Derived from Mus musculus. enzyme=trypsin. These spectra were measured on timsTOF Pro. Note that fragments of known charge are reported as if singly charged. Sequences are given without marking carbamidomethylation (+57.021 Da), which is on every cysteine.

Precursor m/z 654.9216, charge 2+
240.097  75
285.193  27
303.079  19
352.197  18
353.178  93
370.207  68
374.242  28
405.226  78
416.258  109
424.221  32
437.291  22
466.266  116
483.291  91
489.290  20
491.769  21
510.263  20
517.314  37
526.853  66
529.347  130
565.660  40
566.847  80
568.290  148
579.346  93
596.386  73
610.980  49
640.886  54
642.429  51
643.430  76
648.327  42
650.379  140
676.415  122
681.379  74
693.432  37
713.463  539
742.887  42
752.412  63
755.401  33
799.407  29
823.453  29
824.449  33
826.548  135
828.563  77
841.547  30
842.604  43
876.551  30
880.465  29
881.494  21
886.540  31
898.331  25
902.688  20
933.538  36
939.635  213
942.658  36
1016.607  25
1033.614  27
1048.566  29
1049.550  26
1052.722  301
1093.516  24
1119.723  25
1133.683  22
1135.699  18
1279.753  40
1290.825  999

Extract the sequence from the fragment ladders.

Precursor at m/z 654.9216 and 2+, hence neutral mass 1307.829 Da.

y series | from C-terminus | start H2O + H+ (19.018):
y? 416.258: +397.240 = a gap, not read here
y? 529.347: +113.089 = L/I
y? 642.429: +113.082 = L/I
y? 713.463: +71.034 = A
y? 826.548: +113.085 = L/I
y? 939.635: +113.087 = L/I
y? 1052.722: +113.087 = L/I
What is left from the last y ion to MH+: 256.11 = perhaps Q + Q

The b series is read from the N-terminus and starts from a proton (1.007):
b? 370.207: +369.200 = a gap, not read here
b? 483.291: +113.084 = L/I
b? 596.386: +113.095 = L/I

Partial sequence: {256.11}LLLALL{397.240}. Each L may be isoleucine.

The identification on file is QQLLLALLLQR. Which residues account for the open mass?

QQ weighs 256.117, for the gap of 256.11.
LQR weighs 397.244, for the gap of 397.240.
Total: 1307.829 Da calculated, 1307.829 Da from the precursor.

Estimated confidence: confident
Peak annotations: 416.258 is y3; 529.347 is y4; 642.429 is y5; 713.463 is y6; 826.548 is y7; 939.635 is y8; 1052.722 is y9; 526.853 is y9^2+; 370.207 is b3; 483.291 is b4; 596.386 is b5; 240.097 is b2-NH3; 352.197 is b3-H2O; 353.178 is b3-NH3; 466.266 is b4-NH3; 579.346 is b5-NH3; 650.379 is b6-NH3; 876.551 is b8-NH3